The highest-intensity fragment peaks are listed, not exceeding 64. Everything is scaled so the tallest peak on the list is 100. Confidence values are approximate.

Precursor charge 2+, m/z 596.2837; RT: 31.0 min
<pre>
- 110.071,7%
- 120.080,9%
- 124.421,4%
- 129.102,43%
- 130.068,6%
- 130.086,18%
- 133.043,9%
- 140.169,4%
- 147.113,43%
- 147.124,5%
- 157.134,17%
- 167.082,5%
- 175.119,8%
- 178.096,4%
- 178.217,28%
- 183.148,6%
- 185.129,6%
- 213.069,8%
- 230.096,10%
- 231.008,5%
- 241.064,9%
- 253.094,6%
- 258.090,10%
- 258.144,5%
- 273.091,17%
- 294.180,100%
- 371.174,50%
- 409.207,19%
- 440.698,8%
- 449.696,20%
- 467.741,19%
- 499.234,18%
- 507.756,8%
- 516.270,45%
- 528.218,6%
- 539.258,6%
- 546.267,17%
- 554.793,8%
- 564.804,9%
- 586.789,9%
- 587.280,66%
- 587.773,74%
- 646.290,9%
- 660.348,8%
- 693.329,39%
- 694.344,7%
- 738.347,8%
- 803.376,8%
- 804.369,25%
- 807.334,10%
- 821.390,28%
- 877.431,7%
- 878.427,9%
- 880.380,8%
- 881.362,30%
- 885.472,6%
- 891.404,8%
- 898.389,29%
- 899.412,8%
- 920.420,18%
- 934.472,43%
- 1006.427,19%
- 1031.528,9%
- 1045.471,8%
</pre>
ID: C[Carbamidomethyl]PLQFHDFK
How sure: 99%
Elemental formula: C55H78N14O14S
Precursor mass error: -1.2 ppm
Explained intensity: 75%
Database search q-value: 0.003
Specificity: one end was not made by the enzyme
Residues whose order the peaks leave open: none
Fragment annotation:
110.071 H immonium
120.080 F immonium
129.102 y1-H2O
130.086 y1-NH3
133.043 a1
147.113 y1
230.096 a2
253.094 int HD
258.090 b2
294.180 y2
371.174 b3
409.207 y3
440.698 b7-H2O^2
449.696 b7^2
467.741 y7^2
499.234 b4
507.756 y8-NH3^2
516.270 y8^2
528.218 int QFHD
546.267 y4
587.280 parent-H2O^2
587.773 parent-NH3^2
693.329 y5
694.344 y5 13C
738.347 int PLQFHD
803.376 y6-H2O
804.369 y6-NH3
821.390 y6
880.380 b7-H2O
881.362 b7-NH3
898.389 b7
934.472 y7
1031.528 y8

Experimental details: The measurements used Orbitrap Fusion ETD as the mass spectrometer and HCD for fragmentation. These are synthetic peptides, not a digest.